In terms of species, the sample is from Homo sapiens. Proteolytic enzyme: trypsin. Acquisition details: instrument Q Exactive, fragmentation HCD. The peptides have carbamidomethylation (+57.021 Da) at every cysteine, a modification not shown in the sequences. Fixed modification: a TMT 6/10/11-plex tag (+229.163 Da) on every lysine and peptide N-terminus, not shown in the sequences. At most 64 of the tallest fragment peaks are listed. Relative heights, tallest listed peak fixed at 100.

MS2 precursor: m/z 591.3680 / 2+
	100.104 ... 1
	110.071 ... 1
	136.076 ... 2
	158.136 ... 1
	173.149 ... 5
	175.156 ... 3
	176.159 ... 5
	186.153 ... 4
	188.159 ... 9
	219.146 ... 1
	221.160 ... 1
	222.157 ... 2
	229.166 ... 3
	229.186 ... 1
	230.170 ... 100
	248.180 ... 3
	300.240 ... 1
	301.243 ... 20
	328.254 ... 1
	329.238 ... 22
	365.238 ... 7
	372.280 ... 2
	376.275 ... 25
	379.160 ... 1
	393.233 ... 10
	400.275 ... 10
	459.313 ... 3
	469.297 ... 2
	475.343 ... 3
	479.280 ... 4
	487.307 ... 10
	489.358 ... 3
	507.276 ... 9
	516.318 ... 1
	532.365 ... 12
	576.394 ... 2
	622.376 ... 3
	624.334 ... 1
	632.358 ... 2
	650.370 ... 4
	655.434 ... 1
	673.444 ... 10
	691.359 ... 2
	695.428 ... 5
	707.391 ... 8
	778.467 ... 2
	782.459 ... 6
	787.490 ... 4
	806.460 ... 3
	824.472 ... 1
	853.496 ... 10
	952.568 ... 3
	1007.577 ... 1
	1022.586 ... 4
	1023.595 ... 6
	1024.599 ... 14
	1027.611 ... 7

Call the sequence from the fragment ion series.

The precursor at m/z 591.3680, charge 2+, has a neutral mass of 1180.721 Da.

The y ions, taken from the C-terminus, build up from water plus a proton (19.018):
y1 376.275: +357.257 = K(+229.16)
y2 475.343: +99.068 = V
y3 532.365: +57.022 = G
y4 695.428: +163.063 = Y
y5 782.459: +87.031 = S
y6 853.496: +71.037 = A
Last y ion to MH+: 328.23 = V with the terminal +229.16

b series, read from the N-terminus, beginning at a proton (1.007):
b1 329.238: +328.231 = V with the terminal +229.16
b2 400.275: +71.037 = A
b3 487.307: +87.032 = S
b4 650.370: +163.063 = Y
b5 707.391: +57.021 = G
b6 806.460: +99.069 = V
Final b -> MH+ less water: 357.26 = K(+229.16)

The matched peptide reads VASYGVK and has a calculated mass of 1180.722 Da.

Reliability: firm, 99%
Interpreted peaks: y1 = 376.275, y2 = 475.343, y3 = 532.365, y4 = 695.428, y5 = 782.459, y6 = 853.496, b1 = 329.238, b2 = 400.275, b3 = 487.307, b4 = 650.370, b5 = 707.391, b6 = 806.460, b3-H2O = 469.297, b4-H2O = 632.358, a1 = 301.243, a2 = 372.280, a3 = 459.313, a4 = 622.376, a6 = 778.467, internal-ASYG = 379.160, immonium Y = 136.076, intact tag = 230.170